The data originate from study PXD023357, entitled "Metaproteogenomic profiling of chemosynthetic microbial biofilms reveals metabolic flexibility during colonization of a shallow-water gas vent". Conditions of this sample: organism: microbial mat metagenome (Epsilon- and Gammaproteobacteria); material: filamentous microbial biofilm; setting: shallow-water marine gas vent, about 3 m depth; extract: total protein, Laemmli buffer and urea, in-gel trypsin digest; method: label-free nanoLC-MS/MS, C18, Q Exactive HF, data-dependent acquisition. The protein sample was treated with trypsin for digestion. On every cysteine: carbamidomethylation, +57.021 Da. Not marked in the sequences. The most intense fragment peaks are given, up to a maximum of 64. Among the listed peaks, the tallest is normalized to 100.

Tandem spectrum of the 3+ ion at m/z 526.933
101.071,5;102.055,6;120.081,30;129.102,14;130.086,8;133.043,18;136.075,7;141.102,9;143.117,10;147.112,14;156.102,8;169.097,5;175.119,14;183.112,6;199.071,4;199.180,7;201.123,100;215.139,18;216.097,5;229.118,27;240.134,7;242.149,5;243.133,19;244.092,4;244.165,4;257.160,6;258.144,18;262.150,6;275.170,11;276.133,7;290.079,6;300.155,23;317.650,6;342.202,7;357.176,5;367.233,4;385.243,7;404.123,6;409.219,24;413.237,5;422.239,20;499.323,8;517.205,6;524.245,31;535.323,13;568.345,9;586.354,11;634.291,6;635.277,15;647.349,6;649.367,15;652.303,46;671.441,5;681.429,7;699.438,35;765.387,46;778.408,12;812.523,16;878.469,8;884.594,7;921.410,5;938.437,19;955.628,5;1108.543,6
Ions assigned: 101.071 imm(Q); 102.055 imm(E); 120.081 imm(F); 129.102 y1-H2O; 130.086 y1-NH3; 133.043 imm(C(cam)); 147.112 y1; 201.123 a2; 229.118 b2; 257.160 y2-H2O; 258.144 y2-NH3; 275.170 y2; 300.155 internal LEG; 342.202 b3; 357.176 internal ENL; 404.123 internal CEN; 413.237 internal ILEG; 422.239 y3; 517.205 internal ICEN; 535.323 y4; 649.367 y5; 778.408 y6; 921.410 y7-NH3; 938.437 y7; 1108.543 y9
Candidate: DILEGICENLFQK
Confidence: 99%
Other possibilities: n/a
Mods: only the fixed ones; Share of listed intensity explained: 47%; Neutral mass: 1577.777 Da; Stretches of unproven order: D1-I2, G5-I6